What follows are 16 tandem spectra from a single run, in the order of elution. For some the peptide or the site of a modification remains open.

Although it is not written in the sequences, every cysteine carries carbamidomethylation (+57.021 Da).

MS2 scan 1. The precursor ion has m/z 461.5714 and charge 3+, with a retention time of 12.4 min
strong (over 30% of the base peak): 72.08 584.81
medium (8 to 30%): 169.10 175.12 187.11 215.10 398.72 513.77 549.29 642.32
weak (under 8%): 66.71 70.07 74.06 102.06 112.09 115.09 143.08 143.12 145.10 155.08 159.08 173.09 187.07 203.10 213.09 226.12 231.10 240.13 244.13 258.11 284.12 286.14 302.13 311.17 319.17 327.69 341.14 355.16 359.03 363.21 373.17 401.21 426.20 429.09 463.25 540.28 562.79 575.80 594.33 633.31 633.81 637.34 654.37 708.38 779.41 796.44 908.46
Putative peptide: VDAATEAAPRPER
Reliability: secure, 99%
Taxon: Caulobacter vibrioides | Order not fixed by the main ion series: P9-R10
Peaks accounted for: {"175.12": "y(1)", "401.21": "y(3)", "654.37": "y(5)", "327.69": "y(5)^2+", "363.21": "y(6)^2+", "796.44": "y(7)", "398.72": "y(7)^2+", "463.25": "y(8)^2+", "513.77": "y(9)^2+", "549.29": "y(10)^2+", "584.81": "y(11)^2+", "642.32": "y(12)^2+", "215.10": "b(2)", "286.14": "b(3)", "540.28": "b(11)^2+", "637.34": "y(5)-NH3", "319.17": "y(5)-NH3^2+", "708.38": "y(6)-NH3", "779.41": "y(7)-NH3", "908.46": "y(8)-NH3", "575.80": "y(11)-H2O^2+", "633.31": "y(12)-H2O^2+", "187.11": "a(2)", "115.09": "int. AA-CO", "143.08": "int. AA", "145.10": "int. AT-CO", "155.08": "int. AT-H2O", "159.08": "int. DA-CO", "169.10": "int. AP", "173.09": "int. AT", "187.07": "int. DA", "203.10": "int. TE-CO", "213.09": "int. TE-H2O", "226.12": "int. AAT-H2O", "231.10": "int. TE", "240.13": "int. AAP", "244.13": "int. AAT", "258.11": "int. DAA", "284.12": "int. ATE-H2O", "302.13": "int. ATE", "373.17": "int. AATE", "70.07": "P immonium", "72.08": "V immonium", "74.06": "T immonium", "102.06": "E immonium", "112.09": "R-NH3 immonium", "633.81": "y(12)-H2O^2+ 13C"}

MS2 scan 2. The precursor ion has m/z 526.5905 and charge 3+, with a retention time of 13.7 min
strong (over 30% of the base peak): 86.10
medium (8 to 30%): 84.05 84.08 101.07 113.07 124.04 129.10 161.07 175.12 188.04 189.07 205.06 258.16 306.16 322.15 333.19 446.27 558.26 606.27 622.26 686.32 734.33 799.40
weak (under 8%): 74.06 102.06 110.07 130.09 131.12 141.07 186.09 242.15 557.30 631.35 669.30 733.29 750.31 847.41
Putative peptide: ADKLEEM[+15.9949]NGQISAR
Reliability: probable, 90%
Taxon: Caulobacter vibrioides | Order not fixed by the main ion series: A1-E5, E6-N8, G9-Q10, S12-A13
Peaks accounted for: {"175.12": "y(1)", "333.19": "y(3)", "446.27": "y(4)", "631.35": "y(6)", "557.30": "b(5)", "669.30": "b(6)-NH3", "84.05": "E-H2O immonium", "84.08": "K-NH3 immonium", "86.10": "L/I immonium", "101.07": "Q immonium", "102.06": "E immonium"}

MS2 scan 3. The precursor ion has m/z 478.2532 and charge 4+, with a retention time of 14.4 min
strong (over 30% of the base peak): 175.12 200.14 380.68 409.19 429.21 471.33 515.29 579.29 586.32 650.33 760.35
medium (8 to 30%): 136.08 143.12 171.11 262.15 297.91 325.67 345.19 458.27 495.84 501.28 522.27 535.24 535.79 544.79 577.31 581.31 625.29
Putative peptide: AKYVGRPASASTAAGLM[+15.9949]SR
Reliability: secure, 99%
Taxon: Caulobacter vibrioides | Order not fixed by the main ion series: A1-K2, Y3-A10, T12-A13
Peaks accounted for: {"175.12": "y(1)", "262.15": "y(2)", "409.19": "y(3)", "522.27": "y(4)", "579.29": "y(5)", "650.33": "y(6)", "325.67": "y(6)^2+", "200.14": "b(2)", "501.28": "b(10)^2+", "544.79": "b(11)^2+", "458.27": "y(4)-CH4SO", "515.29": "y(5)-CH4SO", "345.19": "b(3)-H2O", "535.79": "b(11)-H2O^2+", "586.32": "b(12)-H2O^2+", "143.12": "int. GL-CO", "171.11": "int. GL", "136.08": "Y immonium"}

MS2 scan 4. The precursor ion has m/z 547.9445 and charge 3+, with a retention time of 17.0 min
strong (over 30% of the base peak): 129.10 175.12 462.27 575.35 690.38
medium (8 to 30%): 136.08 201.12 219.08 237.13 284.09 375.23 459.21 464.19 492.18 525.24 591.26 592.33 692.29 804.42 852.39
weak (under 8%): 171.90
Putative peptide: EGDAHVTKNDLSSLR
Reliability: probable, 90%
Taxon: Caulobacter vibrioides | Order not fixed by the main ion series: E1-K8, S13-L14
Peaks accounted for: {"175.12": "y(1)", "375.23": "y(3)", "462.27": "y(4)", "575.35": "y(5)", "690.38": "y(6)", "804.42": "y(7)", "284.09": "b(3)-H2O", "492.18": "b(5)-H2O", "591.26": "b(6)-H2O", "525.24": "b(10)-H2O^2+", "201.12": "int. VT", "237.13": "int. HV"}

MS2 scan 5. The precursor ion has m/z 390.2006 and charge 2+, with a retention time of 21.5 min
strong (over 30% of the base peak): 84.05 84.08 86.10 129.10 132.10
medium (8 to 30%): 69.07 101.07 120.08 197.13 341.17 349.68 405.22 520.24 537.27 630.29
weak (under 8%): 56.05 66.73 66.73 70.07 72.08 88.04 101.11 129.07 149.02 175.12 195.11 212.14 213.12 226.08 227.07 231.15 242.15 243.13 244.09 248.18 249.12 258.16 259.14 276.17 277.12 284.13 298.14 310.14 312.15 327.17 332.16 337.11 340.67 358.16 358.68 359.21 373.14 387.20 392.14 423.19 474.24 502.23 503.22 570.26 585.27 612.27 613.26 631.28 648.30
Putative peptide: no reliable match

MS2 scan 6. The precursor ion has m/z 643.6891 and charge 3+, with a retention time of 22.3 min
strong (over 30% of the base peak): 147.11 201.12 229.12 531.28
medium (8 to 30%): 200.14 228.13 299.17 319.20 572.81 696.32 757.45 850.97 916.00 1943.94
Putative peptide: VEEETKTKGGIIIPDTAK
Reliability: probable, 90%
Taxon: Caulobacter vibrioides | Order not fixed by the main ion series: V1-E2, E3-I11, P14-D15, T16-A17
Peaks accounted for: {"147.11": "y(1)", "319.20": "y(3)", "531.28": "y(5)", "757.45": "y(7)", "850.97": "y(16)^2+", "229.12": "b(2)", "200.14": "y(2)-H2O", "201.12": "a(2)", "228.13": "int. GGI"}

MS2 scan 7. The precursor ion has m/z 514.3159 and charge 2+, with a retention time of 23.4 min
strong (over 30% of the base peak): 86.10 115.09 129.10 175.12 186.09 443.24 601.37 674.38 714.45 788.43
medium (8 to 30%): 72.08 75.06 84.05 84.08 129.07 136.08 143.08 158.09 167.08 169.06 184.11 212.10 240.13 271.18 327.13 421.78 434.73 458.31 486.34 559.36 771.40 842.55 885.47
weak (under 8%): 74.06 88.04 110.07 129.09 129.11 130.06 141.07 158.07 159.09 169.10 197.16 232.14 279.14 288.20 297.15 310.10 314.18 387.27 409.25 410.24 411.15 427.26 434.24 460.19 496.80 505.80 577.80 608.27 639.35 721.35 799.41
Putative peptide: GQKIDVVLR
Reliability: secure, 99%
Taxon: Caulobacter vibrioides | Order not fixed by the main ion series: G1-Q2
Peaks accounted for: {"175.12": "y(1)", "288.20": "y(2)", "387.27": "y(3)", "486.34": "y(4)", "601.37": "y(5)", "714.45": "y(6)", "842.55": "y(7)", "421.78": "y(7)^2+", "186.09": "b(2)", "314.18": "b(3)", "427.26": "b(4)", "271.18": "y(2)-NH3", "169.06": "b(2)-NH3", "297.15": "b(3)-NH3", "409.25": "b(4)-H2O", "410.24": "b(4)-NH3", "158.09": "a(2)", "505.80": "p-NH3^2+", "72.08": "V immonium", "84.05": "Q-NH3 immonium", "84.08": "K-NH3 immonium", "86.10": "L/I immonium", "88.04": "D immonium", "129.11": "R immonium"}
Probably co-isolated: AAPNDTGLLR/2 at m/z 514.28, with b(2) 143.08, b(3) 240.13, y(4) 458.31, y(5) 559.36, y(6) 674.38, y(7) 788.43, y(8) 885.47

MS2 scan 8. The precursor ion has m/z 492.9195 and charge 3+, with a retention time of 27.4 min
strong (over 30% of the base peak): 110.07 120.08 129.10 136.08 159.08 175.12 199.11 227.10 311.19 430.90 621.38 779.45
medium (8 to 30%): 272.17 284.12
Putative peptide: DAPEGDLSAPHVIR
Reliability: probable, 90%
Taxon: Caulobacter vibrioides | Order not fixed by the main ion series: D1-A2, E4-L7, S8-A9, P10-I13
Peaks accounted for: {"175.12": "y(1)", "621.38": "y(5)", "311.19": "y(5)^2+", "779.45": "y(7)", "430.90": "y(12)^3+", "284.12": "b(3)", "159.08": "a(2)", "199.11": "int. PE-CO", "227.10": "int. PE", "110.07": "H immonium"}

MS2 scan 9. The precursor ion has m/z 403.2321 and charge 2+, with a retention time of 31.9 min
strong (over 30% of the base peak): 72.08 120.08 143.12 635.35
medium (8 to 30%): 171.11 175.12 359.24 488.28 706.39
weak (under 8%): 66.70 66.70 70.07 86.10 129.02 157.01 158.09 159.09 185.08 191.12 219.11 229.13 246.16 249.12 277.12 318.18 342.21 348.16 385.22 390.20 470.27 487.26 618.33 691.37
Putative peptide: VAFELAR
Reliability: secure, 99%
Taxon: Caulobacter vibrioides | Order not fixed by the main ion series: none
Peaks accounted for: {"175.12": "y(1)", "246.16": "y(2)", "359.24": "y(3)", "488.28": "y(4)", "635.35": "y(5)", "706.39": "y(6)", "171.11": "b(2)", "318.18": "b(3)", "158.09": "y(1)-NH3", "229.13": "y(2)-NH3", "342.21": "y(3)-NH3", "470.27": "y(4)-H2O", "618.33": "y(5)-NH3", "143.12": "a(2)", "191.12": "int. AF-CO", "219.11": "int. AF", "249.12": "int. FE-CO", "277.12": "int. FE", "390.20": "int. FEL", "72.08": "V immonium", "86.10": "L/I immonium", "120.08": "F immonium"}

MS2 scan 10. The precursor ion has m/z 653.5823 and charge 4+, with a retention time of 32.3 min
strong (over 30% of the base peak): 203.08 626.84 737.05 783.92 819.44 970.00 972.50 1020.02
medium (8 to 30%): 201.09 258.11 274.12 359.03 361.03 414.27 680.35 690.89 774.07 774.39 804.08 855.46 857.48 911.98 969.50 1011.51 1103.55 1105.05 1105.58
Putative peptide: MAAEGLTDNAAWKAERPGQQTIPR
Reliability: probable, 90%
Taxon: Caulobacter vibrioides | Order not fixed by the main ion series: M1-A2, G5-L6, N9-A10, A14-R24
Peaks accounted for: {"626.84": "y(11)^2+", "690.89": "y(12)^2+", "783.92": "y(13)^2+", "819.44": "y(14)^2+", "911.98": "y(16)^2+", "969.50": "y(17)^2+", "1020.02": "y(18)^2+", "680.35": "y(18)^3+", "737.05": "y(20)^3+", "203.08": "b(2)", "274.12": "b(3)", "1011.51": "y(18)-NH3^2+", "201.09": "int. AE", "258.11": "int. AEG", "970.00": "y(17)^2+ 13C"}

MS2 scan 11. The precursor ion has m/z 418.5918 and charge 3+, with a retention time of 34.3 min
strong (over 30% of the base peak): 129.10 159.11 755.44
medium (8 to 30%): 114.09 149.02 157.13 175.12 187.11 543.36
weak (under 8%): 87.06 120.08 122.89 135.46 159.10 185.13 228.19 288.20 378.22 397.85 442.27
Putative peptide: SVALKPDAALLR
Reliability: secure, 99%
Taxon: Caulobacter vibrioides | Order not fixed by the main ion series: S1-V2, A3-L4, P6-D7, A8-L10
Peaks accounted for: {"175.12": "y(1)", "288.20": "y(2)", "543.36": "y(5)", "755.44": "y(7)", "378.22": "y(7)^2+", "442.27": "y(8)^2+", "187.11": "b(2)", "159.11": "a(2)", "157.13": "int. AL-CO", "185.13": "int. AL"}

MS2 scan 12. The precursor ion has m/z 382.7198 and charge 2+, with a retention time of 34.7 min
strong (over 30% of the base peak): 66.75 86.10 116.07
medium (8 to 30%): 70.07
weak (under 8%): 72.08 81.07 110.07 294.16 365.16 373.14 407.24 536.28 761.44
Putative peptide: VGHIELP
Reliability: secure, 99%
Taxon: Caulobacter vibrioides | Order not fixed by the main ion series: V1-H3
Peaks accounted for: {"116.07": "y(1)", "294.16": "b(3)", "407.24": "b(4)", "536.28": "b(5)", "70.07": "P immonium", "72.08": "V immonium", "86.10": "L/I immonium", "110.07": "H immonium"}

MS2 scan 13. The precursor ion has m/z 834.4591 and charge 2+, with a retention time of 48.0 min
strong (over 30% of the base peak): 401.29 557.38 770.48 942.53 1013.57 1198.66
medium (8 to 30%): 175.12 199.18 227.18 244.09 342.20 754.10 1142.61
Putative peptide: LLDQGQAGDNVGVLLR
Reliability: secure, 99%
Taxon: Caulobacter vibrioides | Order not fixed by the main ion series: G5-Q6, G8-D9, N10-V11, G12-V13
Peaks accounted for: {"175.12": "y(1)", "401.29": "y(3)", "557.38": "y(5)", "770.48": "y(7)", "942.53": "y(9)", "1013.57": "y(10)", "1198.66": "y(12)", "227.18": "b(2)", "342.20": "b(3)", "199.18": "a(2)", "244.09": "int. DQ"}

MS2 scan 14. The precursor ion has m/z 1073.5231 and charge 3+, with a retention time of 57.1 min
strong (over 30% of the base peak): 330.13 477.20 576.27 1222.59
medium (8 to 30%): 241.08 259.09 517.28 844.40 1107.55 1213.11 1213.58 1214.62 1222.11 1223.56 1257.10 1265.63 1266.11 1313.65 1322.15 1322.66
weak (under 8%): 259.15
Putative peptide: [+42.0106]-SEAFVLSPDFNPAETSSGVRPLATADRGER
Reliability: uncertain, 60%
Peaks accounted for: {"517.28": "y(4)", "259.15": "y(4)^2+", "1222.11": "y(23)^2+", "1265.63": "y(24)^2+", "1322.15": "y(25)^2+", "259.09": "b(2)", "330.13": "b(3)", "477.20": "b(4)", "576.27": "b(5)", "1107.55": "y(21)-NH3^2+", "1213.11": "y(23)-H2O^2+", "1213.58": "y(23)-NH3^2+", "1257.10": "y(24)-NH3^2+", "1313.65": "y(25)-NH3^2+", "241.08": "b(2)-H2O", "1322.66": "y(25)^2+ 13C"}

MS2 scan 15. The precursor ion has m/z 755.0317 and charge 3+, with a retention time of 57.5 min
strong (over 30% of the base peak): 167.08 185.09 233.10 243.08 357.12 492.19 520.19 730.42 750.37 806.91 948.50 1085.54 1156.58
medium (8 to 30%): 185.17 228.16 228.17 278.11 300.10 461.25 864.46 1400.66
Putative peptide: EMGGYLLVDEAHSMGVLGATGR
Reliability: probable, 90%
Taxon: Caulobacter vibrioides | Order not fixed by the main ion series: E1-L6, D9-E10, S13-M14, G15-L17, G18-R22
Peaks accounted for: {"461.25": "y(5)", "730.42": "y(8)", "948.50": "y(10)", "1085.54": "y(11)", "1156.58": "y(12)", "1400.66": "y(14)", "750.37": "y(15)^2+", "806.91": "y(16)^2+", "243.08": "b(2)-H2O", "300.10": "b(3)-H2O", "357.12": "b(4)-H2O", "520.19": "b(5)-H2O", "233.10": "a(2)", "278.11": "int. GGY"}

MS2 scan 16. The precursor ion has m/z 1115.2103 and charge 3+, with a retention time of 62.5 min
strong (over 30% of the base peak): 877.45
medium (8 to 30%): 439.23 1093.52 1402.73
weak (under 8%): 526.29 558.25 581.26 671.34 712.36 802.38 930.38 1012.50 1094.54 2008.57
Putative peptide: AAETGGALMPIPDDPGVYDAPLVTDPPEGGPAPR
Reliability: uncertain, 60%
Peaks accounted for: {"877.45": "y(9)", "439.23": "y(9)^2+", "1093.52": "y(11)", "1402.73": "y(14)", "558.25": "b(7)", "671.34": "b(8)", "802.38": "b(9)", "1012.50": "b(11)", "526.29": "int. PLVTD"}

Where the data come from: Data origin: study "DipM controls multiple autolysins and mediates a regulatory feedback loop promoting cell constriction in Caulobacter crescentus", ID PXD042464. Organism: Caulobacter vibrioides. Sample conditions: strain: NA1000 derivative; material: cells; extract: anti-FLAG co-immunoprecipitation after formaldehyde crosslinking. Protein cleavage by trypsin. Note that the data were acquired on Q Exactive Plus with HCD fragmentation.